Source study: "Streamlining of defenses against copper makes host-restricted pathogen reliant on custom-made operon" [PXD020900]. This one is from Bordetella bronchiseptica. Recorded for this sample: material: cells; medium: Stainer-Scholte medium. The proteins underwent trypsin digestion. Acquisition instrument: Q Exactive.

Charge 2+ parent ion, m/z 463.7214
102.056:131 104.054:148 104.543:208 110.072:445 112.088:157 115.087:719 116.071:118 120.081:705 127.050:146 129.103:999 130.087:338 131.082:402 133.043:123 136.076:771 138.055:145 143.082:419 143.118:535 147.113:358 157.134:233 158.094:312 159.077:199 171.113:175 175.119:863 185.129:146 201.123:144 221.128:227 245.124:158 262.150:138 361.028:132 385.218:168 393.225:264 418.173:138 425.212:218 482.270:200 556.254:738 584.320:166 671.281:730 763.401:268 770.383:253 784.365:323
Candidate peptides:
1) AALDMYSR (0.99)
Elemental formula: C39H63N11O13S | Calculated mass: 925.4328 Da | Error: -4.9 ppm | Backbone bonds with an ion: 6 of 7 | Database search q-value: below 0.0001 | Protein: Sepiapterin reductase (L490_2079, A0ABR4RA22) | Position in protein: 161-168 | Neutral mass: 925.428 Da | Residues the ladder does not order: none
Fragment annotation: 175.119 (y1), 136.076 (imm. Y), 556.254 (y4), 671.281 (y5), 115.087 (a2), 143.082 (b2), 784.365 (y6), 158.094 (y1-NH3), 157.134 (int AL-CO), 425.212 (y3), 245.124 (y2-NH3), 112.088 (imm. R-NH3), 104.054 (imm. M), 185.129 (int AL), 262.150 (y2)